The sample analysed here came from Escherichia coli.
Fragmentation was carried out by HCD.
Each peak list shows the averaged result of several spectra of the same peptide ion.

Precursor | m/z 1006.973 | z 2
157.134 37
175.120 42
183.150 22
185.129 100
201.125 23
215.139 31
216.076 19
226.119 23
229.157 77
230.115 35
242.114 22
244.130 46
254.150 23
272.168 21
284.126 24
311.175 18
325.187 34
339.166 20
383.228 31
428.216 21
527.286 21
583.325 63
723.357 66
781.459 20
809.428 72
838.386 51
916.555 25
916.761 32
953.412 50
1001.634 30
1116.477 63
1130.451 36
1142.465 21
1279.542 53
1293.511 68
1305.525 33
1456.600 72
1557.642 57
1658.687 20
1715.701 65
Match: IALGTT(+14.02)YYYDDNWTFR
Est. probability: 99%
Modified residues: methylation on T6 | Molecular formula: C95H129N21O28 | Calculated mass: 2011.9316 Da | Bond coverage: 7 of 15 | Protein's organism: Escherichia coli | Residues whose order the peaks leave open: I1-A2, L3-Y7, N12-F15
Peak assignments:
185.13 b2
723.36 y5
1116.48 y8
1279.54 y9
838.39 y6
953.41 y7
175.12 y1
157.13 a2